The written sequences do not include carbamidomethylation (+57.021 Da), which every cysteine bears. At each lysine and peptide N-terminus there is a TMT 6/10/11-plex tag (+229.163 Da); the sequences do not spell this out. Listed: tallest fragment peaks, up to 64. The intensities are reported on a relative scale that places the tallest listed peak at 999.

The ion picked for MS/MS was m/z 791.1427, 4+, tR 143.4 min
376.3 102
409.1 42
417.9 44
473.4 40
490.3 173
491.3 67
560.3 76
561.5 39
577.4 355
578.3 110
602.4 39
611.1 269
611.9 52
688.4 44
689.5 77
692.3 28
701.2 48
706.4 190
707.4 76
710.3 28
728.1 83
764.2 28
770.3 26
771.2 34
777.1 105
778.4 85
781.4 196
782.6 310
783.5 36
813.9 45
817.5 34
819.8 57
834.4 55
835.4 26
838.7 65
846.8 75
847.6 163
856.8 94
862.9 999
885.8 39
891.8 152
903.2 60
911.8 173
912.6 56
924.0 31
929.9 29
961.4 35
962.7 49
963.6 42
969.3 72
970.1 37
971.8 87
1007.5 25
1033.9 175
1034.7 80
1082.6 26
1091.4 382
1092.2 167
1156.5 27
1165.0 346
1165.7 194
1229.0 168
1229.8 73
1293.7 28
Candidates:
- MFTTAPENVDKEDEDFQESNK - 99%
Modifications: only the fixed ones
Precursor error: -2.0 ppm
Matched intensity: 45%
Cleavages seen: 12 of 20
From protein: Ceruloplasmin (Cp, P13635)
Position in protein: 593-613
Species: Rattus norvegicus
Neutral mass: 3160.542 Da
Stretches of unproven order: M1-T4, P6-E7, N8-V9, D10-E12, D13-E14
Annotation:
376.3 102 y1
409.1 42 unknown
417.9 44 unknown
473.4 40 y2-NH3
490.3 173 y2
491.3 67 unknown
560.3 76 y3-NH3
561.5 39 unknown
577.4 355 y3
578.3 110 y3 M+1
602.4 39 unknown
611.1 269 b9++
611.9 52 unknown
688.4 44 y4-H2O
689.5 77 unknown
692.3 28 b4-H2O
701.2 48 unknown
706.4 190 y4
707.4 76 y4 M+1
710.3 28 b4
728.1 83 unknown
764.2 28 unknown
770.3 26 unknown
771.2 34 unknown
777.1 105 unknown
778.4 85 unknown
781.4 196 b5
782.6 310 unknown
783.5 36 unknown
813.9 45 unknown
817.5 34 unknown
819.8 57 unknown
834.4 55 y5
835.4 26 y5 M+1
838.7 65 unknown
846.8 75 unknown
847.6 163 unknown
856.8 94 unknown
862.9 999 unknown
885.8 39 unknown
891.8 152 unknown
903.2 60 unknown
911.8 173 b12++
912.6 56 unknown
924.0 31 unknown
929.9 29 unknown
961.4 35 unknown
962.7 49 unknown
963.6 42 unknown
969.3 72 unknown
970.1 37 unknown
971.8 87 y12++
1007.5 25 b7
1033.9 175 b14++
1034.7 80 unknown
1082.6 26 unknown
1091.4 382 b15++
1092.2 167 unknown
1156.5 27 unknown
1165.0 346 b16++
1165.7 194 unknown
1229.0 168 b17++
1229.8 73 unknown
1293.7 28 unknown

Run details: In terms of species, the sample is from Rattus norvegicus. Sample details: strain: Han Wistar (RjHan:WI); time: 12 weeks on diet; diet: CDAA and CSAA animals mixed in one TMT plex. Enzyme: trypsin. Instrument and fragmentation method: Orbitrap Fusion Lumos, CID. Fragments were measured at unit resolution, so match them within 0.5 m/z.